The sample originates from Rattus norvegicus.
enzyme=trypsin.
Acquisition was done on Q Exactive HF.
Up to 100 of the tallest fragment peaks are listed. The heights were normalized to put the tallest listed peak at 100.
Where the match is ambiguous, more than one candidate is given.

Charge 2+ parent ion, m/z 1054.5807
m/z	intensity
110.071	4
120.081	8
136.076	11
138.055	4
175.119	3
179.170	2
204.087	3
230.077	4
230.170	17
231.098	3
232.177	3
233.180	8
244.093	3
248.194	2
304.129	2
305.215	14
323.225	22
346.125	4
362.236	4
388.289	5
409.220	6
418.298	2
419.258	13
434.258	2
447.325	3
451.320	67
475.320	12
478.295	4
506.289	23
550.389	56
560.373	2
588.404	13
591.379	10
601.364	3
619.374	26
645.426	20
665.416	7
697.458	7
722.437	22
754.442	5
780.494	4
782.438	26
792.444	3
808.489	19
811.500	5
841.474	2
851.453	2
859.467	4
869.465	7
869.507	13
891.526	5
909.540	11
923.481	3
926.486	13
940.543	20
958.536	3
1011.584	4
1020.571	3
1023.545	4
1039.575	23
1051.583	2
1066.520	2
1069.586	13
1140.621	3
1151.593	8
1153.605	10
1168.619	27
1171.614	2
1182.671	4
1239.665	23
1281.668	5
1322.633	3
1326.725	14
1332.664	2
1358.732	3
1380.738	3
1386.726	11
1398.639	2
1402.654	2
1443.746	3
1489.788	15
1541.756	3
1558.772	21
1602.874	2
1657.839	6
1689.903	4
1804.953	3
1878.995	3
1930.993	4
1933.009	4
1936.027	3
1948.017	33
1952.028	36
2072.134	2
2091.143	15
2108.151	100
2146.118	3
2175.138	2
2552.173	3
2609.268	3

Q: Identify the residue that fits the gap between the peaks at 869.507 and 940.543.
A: Delta = 71.036; match: alanine (A) (residue mass 71.037).

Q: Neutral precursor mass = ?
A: From (m/z − 1.00728) × 2 we get 2107.147 Da.

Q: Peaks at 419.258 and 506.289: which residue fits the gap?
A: The gap amounts to 87.031; the matching residue is serine (S) at residue mass 87.032.

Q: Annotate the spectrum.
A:
y1 451.320
y2 550.389
y3 665.416
y4 722.437
y5 869.507
y6 940.543
y7 1069.586
y8 1182.671
y10 1326.725
y11 1489.788
y12 1602.874
y13 1689.903
b1 419.258
b2 506.289
b3 619.374
b4 782.438
b5 869.465
b6 926.486
b7 1039.575
b8 1168.619
b9 1239.665
b10 1386.726
b11 1443.746
b12 1558.772
b13 1657.839
y7-H2O 1051.583
b3-H2O 601.364
b5-H2O 851.453
b8-NH3 1151.593
b12-NH3 1541.756
a2 478.295
a3 591.379
a4 754.442
a5 841.474
a7 1011.584
a8 1140.621
a10 1358.732
parent 2108.151
imm. F 120.081
imm. Y 136.076
tag ion 305.215

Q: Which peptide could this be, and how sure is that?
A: (tmtpro)-NSIYSGLEAFGDVK(tmtpro)
Confidence in the match: confident, 99%
Also possible: none
Likely co-fragmented peptide: (tmtpro)-ETSGLMLDVGGYMK(tmtpro) (2+), giving b5 792.444, y5 859.467, b6 923.481, y6 958.536